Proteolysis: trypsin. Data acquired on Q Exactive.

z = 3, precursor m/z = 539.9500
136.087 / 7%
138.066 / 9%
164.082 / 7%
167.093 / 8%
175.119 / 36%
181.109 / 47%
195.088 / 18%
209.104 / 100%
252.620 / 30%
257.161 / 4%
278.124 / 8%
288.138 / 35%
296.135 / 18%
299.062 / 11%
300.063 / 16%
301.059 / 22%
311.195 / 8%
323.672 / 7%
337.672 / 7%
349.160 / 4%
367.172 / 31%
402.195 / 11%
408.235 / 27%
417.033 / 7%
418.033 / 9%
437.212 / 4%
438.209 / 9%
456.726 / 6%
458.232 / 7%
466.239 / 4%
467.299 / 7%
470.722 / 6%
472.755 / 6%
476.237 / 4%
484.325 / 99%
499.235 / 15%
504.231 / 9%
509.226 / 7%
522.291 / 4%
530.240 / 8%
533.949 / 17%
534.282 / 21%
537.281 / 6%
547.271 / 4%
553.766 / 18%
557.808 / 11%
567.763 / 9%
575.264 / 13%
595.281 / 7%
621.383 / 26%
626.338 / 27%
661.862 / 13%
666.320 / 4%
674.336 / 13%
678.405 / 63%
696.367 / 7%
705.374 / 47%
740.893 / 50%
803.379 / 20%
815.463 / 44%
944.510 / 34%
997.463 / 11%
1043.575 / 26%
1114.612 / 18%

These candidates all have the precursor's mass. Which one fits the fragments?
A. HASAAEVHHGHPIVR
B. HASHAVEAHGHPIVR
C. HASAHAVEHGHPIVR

C fits best. Matched b and y ions: 22 for A, 22 for B and 32 for C.

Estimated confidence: secure
Peak identities: 167.093 is HG-CO internal | 175.119 is y1 | 181.109 is a2 | 195.088 is HG internal | 209.104 is b2 | 252.620 is b5++ | 257.161 is y2-NH3 | 278.124 is b3-H2O | 288.138 is b6++ | 296.135 is b3 | 311.195 is y5++ | 337.672 is b7++ | 349.160 is b4-H2O | 367.172 is b4 | 402.195 is b8++ | 408.235 is y7++ | 437.212 is HAVE internal | 467.299 is y4-NH3 | 470.722 is b9++ | 472.755 is y8++ | 476.237 is a5 | 484.325 is y4 | 499.235 is b10++ | 504.231 is b5 | 522.291 is y9++ | 533.949 is precursor-H2O+++ | 534.282 is precursor-H2O+++ 13C | 547.271 is a6 | 557.808 is y10++ | 567.763 is b11++ | 575.264 is b6 | 621.383 is y5 | 626.338 is y11++ | 661.862 is y12++ | 674.336 is b7 | 678.405 is y6 | 696.367 is y13-H2O++ | 705.374 is y13++ | 740.893 is y14++ | 803.379 is b8 | 815.463 is y7 | 944.510 is y8 | 997.463 is b10 | 1043.575 is y9 | 1114.612 is y10